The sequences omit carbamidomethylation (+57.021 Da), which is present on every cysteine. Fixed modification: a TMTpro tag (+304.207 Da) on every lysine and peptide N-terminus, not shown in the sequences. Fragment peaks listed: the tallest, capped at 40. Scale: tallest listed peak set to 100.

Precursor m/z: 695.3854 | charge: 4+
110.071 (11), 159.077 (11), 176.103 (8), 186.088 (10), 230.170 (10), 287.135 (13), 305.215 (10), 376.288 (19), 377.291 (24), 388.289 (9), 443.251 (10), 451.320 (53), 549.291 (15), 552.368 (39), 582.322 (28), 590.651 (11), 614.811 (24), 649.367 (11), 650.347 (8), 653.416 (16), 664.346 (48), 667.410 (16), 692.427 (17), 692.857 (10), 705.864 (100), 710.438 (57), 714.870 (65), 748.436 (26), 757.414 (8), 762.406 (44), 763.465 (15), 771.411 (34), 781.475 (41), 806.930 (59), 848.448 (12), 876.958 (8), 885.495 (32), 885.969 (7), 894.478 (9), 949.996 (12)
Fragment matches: 451.320 is y1+, 552.368 is y2+, 653.416 is y3+, 710.438 is y4+, 781.475 is y5+, 649.367 is b3+, 748.436 is b4+, 885.495 is b5+, 443.251 is b5++, 549.291 is b7++, 614.811 is b8++, 664.346 is b9++, 714.870 is b10++, 771.411 is b11++, 806.930 is b12++, 885.969 is b14++, 949.996 is b15++, 692.427 is y4-H2O+, 763.465 is y5-H2O+, 705.864 is b10-H2O++, 762.406 is b11-H2O++, 848.448 is b13-H2O++, 876.958 is b14-H2O++, 159.077 is internal TG, 186.088 is internal GQ, 287.135 is internal TGQ, 110.071 is H immonium, 305.215 is cleaved tag
Peptide call: CLAVHPDMVTIATGQVAGTTK, 99%
Modifications: only the fixed ones | Theoretical neutral mass: 2777.5065 Da | Mass error: +2.2 ppm | Matched intensity: 83% | Precursor neutral mass: 2777.512 Da

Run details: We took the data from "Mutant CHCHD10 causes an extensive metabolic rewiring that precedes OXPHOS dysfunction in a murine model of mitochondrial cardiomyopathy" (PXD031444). The sample comes from Mus musculus. Sample details: material: heart. Digestion protease: trypsin. Acquisition: HCD on Orbitrap Fusion Lumos.